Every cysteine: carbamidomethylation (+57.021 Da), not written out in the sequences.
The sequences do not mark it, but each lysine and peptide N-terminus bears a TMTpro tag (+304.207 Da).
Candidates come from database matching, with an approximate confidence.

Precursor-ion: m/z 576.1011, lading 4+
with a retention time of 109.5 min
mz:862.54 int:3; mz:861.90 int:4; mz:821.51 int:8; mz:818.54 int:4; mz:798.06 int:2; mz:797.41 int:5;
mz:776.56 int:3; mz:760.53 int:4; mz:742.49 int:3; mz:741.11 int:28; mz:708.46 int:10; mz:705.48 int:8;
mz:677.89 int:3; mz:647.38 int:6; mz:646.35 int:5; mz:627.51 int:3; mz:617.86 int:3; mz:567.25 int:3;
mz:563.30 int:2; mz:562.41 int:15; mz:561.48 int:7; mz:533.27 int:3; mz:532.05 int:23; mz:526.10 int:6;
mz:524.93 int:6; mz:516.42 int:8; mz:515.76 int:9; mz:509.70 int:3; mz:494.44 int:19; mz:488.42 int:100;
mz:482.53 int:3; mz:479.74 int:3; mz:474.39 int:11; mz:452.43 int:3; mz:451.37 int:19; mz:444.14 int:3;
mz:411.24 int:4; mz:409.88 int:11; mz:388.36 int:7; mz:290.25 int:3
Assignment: EVTAIETKLEQK [0.99]
PTMs: only the fixed ones | Formula: C84[13C]21H180N18[15N]6O31 | Bonds covered: 8 of 11 | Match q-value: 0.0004 | Protein: Structural maintenance of chromosomes protein 1A (SMC1A, Q14683) | Organism: Homo sapiens
Peak identities:
741.11: b8²⁺
451.37: y1
562.41: y2-NH3
474.39: b6²⁺
409.88: b5²⁺
708.46: y3
515.76: b7-H2O²⁺
705.48: b4
821.51: y4
524.93: b7²⁺
818.54: b5
290.25: y2²⁺
452.43: y1 iso1
677.89: y6²⁺
742.49: y7²⁺
563.30: y2-NH3 iso1

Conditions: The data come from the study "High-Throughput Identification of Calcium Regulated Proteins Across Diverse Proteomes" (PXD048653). The sample was prepared from Homo sapiens. Experimental condition: strain: HEK293T; material: cell lysate, soluble fraction after heating; treatment: thermal gradient 42-62 °C (PISA); fraction: 3. Digestion of the proteins employed trypsin. The mass spectrometer used was Orbitrap Eclipse, with CID as the fragmentation method. Fragment m/z values are accurate only to about 0.5.